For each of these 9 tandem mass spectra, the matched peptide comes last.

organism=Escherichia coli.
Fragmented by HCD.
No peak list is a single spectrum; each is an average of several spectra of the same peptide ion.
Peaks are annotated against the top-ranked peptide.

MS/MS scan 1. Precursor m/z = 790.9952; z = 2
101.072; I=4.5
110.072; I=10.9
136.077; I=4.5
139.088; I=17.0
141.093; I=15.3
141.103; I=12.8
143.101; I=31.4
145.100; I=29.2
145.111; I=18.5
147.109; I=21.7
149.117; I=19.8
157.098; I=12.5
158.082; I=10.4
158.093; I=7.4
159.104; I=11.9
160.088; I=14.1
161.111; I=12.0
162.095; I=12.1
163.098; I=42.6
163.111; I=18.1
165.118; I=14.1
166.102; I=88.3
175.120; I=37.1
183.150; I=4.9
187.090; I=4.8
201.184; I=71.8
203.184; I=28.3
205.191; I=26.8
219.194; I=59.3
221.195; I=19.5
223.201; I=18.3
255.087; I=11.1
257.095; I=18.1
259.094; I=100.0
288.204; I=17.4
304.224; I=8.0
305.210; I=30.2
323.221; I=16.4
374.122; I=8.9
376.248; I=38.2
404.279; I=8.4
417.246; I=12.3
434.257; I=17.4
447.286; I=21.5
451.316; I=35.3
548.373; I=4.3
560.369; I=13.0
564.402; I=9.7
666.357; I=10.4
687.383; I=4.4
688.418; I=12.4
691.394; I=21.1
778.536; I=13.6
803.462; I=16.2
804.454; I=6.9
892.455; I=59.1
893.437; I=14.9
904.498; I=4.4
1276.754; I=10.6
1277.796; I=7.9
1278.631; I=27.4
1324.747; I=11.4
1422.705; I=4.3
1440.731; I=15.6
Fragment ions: b1 at 376.248 | y1 at 451.316 | whole tag at 305.210 | b2 at 447.286 | b5 at 803.462 | y4 at 778.536 | b3 at 560.369 | b4 at 688.418 | y2 at 564.402 | b5 13C at 804.454 | imm. Q at 101.072 | b6 at 904.498
Interpretation: (itraq8)-AALQN(deam)TILK(itraq8)
Confidence: 90%

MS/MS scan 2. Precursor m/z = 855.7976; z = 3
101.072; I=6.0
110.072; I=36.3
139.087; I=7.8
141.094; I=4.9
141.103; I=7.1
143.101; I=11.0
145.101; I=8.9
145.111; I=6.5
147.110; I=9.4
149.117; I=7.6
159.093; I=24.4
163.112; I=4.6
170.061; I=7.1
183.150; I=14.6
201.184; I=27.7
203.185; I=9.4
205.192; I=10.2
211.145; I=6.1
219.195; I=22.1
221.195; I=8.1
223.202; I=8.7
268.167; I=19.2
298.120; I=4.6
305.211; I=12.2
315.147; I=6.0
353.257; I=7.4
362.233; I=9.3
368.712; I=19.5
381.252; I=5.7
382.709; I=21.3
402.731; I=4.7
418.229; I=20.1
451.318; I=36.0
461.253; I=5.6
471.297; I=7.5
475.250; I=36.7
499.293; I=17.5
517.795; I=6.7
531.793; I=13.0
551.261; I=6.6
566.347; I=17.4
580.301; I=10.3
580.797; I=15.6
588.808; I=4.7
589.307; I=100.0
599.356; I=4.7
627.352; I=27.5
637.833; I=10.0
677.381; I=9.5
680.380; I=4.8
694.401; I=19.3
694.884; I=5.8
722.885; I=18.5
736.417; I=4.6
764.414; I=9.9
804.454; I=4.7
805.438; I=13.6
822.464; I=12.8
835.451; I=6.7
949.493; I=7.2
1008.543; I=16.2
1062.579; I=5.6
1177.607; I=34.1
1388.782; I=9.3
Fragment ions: b8^2+ at 589.307 | b6^2+ at 475.250 | imm. H at 110.072 | y1 at 451.318 | b8 at 1177.607 | b3 at 627.352 | imm. W at 159.093 | b4^2+ at 382.709 | b5^2+ at 418.229 | y3 at 694.401 | int(PLG) at 268.167 | b11^2+ at 722.885 | b2 at 499.293 | y2 at 566.347 | y5 at 1008.543 | b8-NH3^2+ at 580.797 | int(PL-CO) at 183.150 | y4-NH3 at 805.438 | b7^2+ at 531.793 | y4 at 822.464 | whole tag at 305.211 | b8-H2O^2+ at 580.301 | b9^2+ at 637.833 | b4 at 764.414 | y3-NH3 at 677.381 | b1 at 362.233 | y9 at 1388.782 | a2 at 471.297 | b6 at 949.493 | b5 at 835.451 | int(PL) at 211.145 | int(WQ) at 315.147 | imm. Q at 101.072 | int(PLGL) at 381.252 | b7 at 1062.579 | a3 at 599.356 | y4-H2O^2+ at 402.731 | y4-H2O at 804.454 | a4 at 736.417
Interpretation: (itraq8)-GHQHANLDPLGLWQQDK(itraq8)
Confidence: 99%

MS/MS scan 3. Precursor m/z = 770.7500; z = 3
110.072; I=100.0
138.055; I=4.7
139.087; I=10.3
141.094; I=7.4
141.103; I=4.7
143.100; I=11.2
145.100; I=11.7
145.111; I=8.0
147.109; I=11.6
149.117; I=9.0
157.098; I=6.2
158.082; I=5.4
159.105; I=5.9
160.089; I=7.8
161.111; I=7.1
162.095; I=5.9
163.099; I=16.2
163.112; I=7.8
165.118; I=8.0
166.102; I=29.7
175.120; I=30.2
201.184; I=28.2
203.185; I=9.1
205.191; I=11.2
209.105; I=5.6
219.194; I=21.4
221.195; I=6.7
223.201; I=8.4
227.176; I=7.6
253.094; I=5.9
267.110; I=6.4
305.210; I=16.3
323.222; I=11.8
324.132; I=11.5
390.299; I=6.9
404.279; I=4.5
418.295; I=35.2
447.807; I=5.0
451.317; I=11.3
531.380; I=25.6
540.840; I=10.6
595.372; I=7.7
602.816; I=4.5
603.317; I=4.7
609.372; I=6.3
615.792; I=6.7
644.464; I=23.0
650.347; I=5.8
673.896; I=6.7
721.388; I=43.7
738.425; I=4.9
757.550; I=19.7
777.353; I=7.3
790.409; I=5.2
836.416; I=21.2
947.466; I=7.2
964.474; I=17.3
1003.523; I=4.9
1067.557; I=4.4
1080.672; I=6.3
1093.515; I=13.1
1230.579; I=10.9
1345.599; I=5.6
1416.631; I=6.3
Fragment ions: imm. H at 110.072 | y7 at 721.388 | b1 at 418.295 | y1 at 175.120 | b2 at 531.380 | b3 at 644.464 | y8 at 836.416 | b4 at 757.550 | y9 at 964.474 | whole tag at 305.210 | y10 at 1093.515 | int(HAD) at 324.132 | y11 at 1230.579 | b7^2+ at 540.840 | int(LI) at 227.176 | y14^2+ at 777.353 | a1 at 390.299 | y11^2+ at 615.792 | b9^2+ at 673.896 | int(HE) at 267.110 | b8^2+ at 609.372 | b7 at 1080.672 | y13 at 1416.631 | int(DH) at 253.094 | y6 at 650.347 | int(HA) at 209.105 | y12 at 1345.599 | b5^2+ at 447.807
Interpretation: (itraq8)-ILILHADHEQN(deam)ASTSTVR
Confidence: 99%

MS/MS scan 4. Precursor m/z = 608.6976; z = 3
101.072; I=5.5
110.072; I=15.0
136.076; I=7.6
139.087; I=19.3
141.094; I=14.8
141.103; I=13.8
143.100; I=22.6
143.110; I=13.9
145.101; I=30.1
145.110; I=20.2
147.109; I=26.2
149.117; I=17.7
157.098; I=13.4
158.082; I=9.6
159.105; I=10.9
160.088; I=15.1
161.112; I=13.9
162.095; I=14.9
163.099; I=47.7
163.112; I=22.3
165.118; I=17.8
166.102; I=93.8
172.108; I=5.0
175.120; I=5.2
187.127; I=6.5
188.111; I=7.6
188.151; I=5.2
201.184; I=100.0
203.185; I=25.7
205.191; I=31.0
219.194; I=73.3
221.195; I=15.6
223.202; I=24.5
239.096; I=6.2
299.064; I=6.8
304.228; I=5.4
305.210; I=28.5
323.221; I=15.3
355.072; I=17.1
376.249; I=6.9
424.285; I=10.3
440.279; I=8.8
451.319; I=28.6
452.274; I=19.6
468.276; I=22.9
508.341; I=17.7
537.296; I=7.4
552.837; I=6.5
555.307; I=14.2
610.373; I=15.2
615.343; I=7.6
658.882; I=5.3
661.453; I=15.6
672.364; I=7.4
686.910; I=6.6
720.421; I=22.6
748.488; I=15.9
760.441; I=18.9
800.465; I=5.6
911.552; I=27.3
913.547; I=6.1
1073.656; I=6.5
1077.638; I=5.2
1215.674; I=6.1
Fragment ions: y1 at 451.319 | whole tag at 305.210 | y4 at 720.421 | b1 at 452.274 | y2 at 508.341 | a1 at 424.285 | imm. Y at 136.076 | b2 at 615.343 | b3 at 672.364 | y7^2+ at 686.910 | b4^2+ at 552.837 | b6^2+ at 658.882
Interpretation: (itraq8)-FYGK(itraq8)PDGK(itraq8)
Confidence: 90%

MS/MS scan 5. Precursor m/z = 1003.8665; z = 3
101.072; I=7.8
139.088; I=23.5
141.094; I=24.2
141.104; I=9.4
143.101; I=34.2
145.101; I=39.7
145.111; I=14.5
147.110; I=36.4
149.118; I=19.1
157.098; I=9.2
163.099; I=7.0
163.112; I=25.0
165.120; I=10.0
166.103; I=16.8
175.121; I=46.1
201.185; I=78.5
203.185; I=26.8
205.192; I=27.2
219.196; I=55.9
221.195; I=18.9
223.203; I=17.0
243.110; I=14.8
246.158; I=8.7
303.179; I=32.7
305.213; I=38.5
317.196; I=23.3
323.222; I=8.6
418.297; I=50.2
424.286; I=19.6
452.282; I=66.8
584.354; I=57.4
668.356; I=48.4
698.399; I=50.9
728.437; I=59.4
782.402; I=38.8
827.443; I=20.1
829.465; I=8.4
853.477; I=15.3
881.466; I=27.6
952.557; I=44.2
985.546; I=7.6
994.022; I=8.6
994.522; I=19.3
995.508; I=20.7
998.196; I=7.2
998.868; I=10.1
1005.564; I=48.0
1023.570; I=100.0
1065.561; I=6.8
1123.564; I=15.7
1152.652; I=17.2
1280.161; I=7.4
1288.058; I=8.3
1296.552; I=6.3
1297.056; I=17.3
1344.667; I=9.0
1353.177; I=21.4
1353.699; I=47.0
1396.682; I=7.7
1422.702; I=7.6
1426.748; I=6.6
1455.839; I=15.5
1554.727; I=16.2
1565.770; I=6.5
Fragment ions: y10 at 1023.570 | b1 at 452.282 | y11^2+ at 728.437 | y6 at 584.354 | y7 at 698.399 | b3 at 668.356 | y10-H2O at 1005.564 | y1 at 175.121 | b4 at 782.402 | whole tag at 305.213 | b5 at 881.466 | y3 at 317.196 | b6 at 995.508 | y8 at 827.443 | a1 at 424.286 | b12^2+ 13C at 994.522 | b11 at 1554.727 | b7 at 1123.564 | y11 at 1455.839 | a5 at 853.477 | int(NQ) at 243.110 | y2 at 246.158 | b12^2+ at 994.022 | y13^2+ at 829.465 | imm. Q at 101.072 | b10-NH3 at 1422.702 | precursor-NH3^3+ at 998.196
Interpretation: (itraq8)-FTDNVNQTQSDK(itraq8)PVENPGIAAR
Confidence: 99%

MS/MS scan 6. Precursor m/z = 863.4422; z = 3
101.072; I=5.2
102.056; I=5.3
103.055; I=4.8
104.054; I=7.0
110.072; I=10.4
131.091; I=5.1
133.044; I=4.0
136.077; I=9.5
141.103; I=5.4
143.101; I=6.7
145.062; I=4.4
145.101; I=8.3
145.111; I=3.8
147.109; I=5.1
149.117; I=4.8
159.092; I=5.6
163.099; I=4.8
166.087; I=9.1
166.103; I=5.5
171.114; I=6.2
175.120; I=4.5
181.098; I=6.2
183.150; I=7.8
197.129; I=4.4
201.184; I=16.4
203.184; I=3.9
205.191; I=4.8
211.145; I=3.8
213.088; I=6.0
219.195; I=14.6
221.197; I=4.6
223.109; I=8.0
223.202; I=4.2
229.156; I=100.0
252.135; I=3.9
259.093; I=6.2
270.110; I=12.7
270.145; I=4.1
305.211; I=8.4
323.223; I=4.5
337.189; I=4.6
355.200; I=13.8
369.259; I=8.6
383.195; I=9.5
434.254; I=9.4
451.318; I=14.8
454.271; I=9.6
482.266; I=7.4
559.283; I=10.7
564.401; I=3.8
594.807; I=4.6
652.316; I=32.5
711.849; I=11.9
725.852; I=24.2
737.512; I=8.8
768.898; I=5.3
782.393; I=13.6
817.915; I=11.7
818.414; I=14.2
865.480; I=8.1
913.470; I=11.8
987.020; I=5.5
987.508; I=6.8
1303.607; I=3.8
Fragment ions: y2 at 229.156 | b9^2+ at 652.316 | b10^2+ at 725.852 | b12^2+ 13C at 818.414 | b11^2+ at 782.393 | b12^2+ at 817.915 | b7^2+ at 559.283 | imm. H at 110.072 | b1 at 434.254 | whole tag at 305.211 | b5 at 865.480 | imm. M at 104.054 | imm. E at 102.056 | b8^2+ at 594.807 | b9 at 1303.607 | y2-H2O at 211.145
Interpretation: (itraq8)-EFGINHDADFLAMNPNGLVPL
Confidence: 90%

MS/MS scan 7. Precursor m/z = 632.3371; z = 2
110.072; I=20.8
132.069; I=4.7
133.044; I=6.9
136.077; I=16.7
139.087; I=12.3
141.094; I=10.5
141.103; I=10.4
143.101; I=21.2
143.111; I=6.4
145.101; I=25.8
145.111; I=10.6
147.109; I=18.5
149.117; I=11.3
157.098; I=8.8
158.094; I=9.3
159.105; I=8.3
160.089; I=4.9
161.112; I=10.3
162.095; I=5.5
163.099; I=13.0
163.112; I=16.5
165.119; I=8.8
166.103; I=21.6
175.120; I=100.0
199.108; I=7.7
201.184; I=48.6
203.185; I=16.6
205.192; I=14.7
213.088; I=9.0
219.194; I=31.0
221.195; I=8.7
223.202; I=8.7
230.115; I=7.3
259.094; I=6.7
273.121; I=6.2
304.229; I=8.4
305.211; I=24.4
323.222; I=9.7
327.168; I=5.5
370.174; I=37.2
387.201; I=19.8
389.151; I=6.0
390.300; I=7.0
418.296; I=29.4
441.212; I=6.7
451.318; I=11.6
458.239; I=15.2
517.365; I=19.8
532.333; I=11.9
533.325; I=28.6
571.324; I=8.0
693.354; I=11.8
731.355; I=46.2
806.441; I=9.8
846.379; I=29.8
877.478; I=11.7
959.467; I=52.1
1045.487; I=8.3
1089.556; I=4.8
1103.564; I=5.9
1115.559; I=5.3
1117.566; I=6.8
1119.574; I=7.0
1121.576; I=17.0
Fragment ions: y1 at 175.120 | y6 at 731.355 | y3-NH3 at 370.174 | y7 at 846.379 | b1 at 418.296 | b2 at 533.325 | whole tag at 305.211 | y3 at 387.201 | y4 at 458.239 | b3 at 693.354 | b5 at 877.478 | b4 at 806.441 | y1-NH3 at 158.094 | y5 at 571.324 | a1 at 390.300 | imm. C(cam) at 133.044 | y4-NH3 at 441.212 | y2-NH3 at 273.121 | int(DC(cam)L) at 389.151 | b7 at 1089.556
Interpretation: (itraq8)-IDC(cam)LAPDR
Confidence: 99%

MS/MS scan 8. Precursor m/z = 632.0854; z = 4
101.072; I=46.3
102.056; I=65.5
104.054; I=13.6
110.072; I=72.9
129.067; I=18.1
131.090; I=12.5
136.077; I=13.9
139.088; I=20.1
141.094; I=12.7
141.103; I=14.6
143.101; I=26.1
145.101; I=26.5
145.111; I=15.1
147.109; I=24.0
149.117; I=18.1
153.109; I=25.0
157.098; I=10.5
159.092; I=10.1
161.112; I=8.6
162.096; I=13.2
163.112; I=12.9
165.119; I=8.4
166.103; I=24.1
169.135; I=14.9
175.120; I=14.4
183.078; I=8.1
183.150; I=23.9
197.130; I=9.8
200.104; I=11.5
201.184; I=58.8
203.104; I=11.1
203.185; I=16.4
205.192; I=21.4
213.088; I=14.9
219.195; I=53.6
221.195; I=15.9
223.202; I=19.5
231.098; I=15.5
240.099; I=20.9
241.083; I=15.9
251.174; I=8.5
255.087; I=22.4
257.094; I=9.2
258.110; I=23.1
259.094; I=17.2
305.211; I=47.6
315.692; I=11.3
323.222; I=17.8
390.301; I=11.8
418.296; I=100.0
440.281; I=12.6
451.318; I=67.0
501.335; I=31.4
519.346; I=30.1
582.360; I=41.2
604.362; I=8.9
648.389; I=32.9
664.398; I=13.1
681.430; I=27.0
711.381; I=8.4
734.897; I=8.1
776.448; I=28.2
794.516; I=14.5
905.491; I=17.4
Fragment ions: b1 at 418.296 | imm. H at 110.072 | y1 at 451.318 | imm. E at 102.056 | whole tag at 305.211 | imm. Q at 101.072 | y2 at 582.360 | b3 at 648.389 | b2-H2O at 501.335 | b2 at 519.346 | b4 at 776.448 | y3 at 681.430 | b5 at 905.491 | y4 at 794.516 | imm. M at 104.054 | y3-NH3 at 664.398 | a1 at 390.301 | y9^2+ at 711.381
Interpretation: (itraq8)-ITEQEAQEM(ox)VDHLVMK(itraq8)
Confidence: 98%

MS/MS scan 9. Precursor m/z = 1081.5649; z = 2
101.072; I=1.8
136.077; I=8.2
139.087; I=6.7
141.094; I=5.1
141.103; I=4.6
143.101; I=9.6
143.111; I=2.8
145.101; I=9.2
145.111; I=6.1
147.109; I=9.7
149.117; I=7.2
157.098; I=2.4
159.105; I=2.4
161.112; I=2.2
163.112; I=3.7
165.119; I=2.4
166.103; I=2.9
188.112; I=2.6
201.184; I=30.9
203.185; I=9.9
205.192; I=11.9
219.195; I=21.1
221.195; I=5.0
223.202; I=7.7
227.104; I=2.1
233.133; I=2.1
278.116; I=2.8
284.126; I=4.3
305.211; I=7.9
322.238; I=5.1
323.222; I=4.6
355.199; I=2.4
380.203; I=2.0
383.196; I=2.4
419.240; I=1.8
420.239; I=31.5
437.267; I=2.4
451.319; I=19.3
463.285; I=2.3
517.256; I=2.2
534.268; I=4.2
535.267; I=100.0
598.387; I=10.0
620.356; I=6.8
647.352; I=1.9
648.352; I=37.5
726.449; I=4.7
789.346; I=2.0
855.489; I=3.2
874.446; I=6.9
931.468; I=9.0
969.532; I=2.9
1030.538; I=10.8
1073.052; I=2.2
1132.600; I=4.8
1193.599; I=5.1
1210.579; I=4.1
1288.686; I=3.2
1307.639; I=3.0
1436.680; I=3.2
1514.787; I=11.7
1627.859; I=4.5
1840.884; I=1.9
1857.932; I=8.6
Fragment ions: b2 at 535.267 | b3 at 648.352 | b1 at 420.239 | y1 at 451.319 | y10 at 1514.787 | b7 at 1030.538 | y2 at 598.387 | b6 at 931.468 | imm. Y at 136.077 | whole tag at 305.211 | b5 at 874.446 | a3 at 620.356 | b8 at 1193.599 | y6 at 1132.600 | y3 at 726.449 | y11 at 1627.859 | int(PEG) at 284.126 | b10 at 1436.680 | y4 at 855.489 | y8 at 1288.686 | b9 at 1307.639 | y5 at 969.532 | int(YN) at 278.116 | int(PEGV) at 383.196 | int(GV) at 157.098 | precursor-NH3^2+ at 1073.052 | b2-H2O at 517.256 | int(PE) at 227.104 | imm. Q at 101.072
Interpretation: (itraq8)-DDLPEGVYNEQFK(itraq8)
Confidence: 99%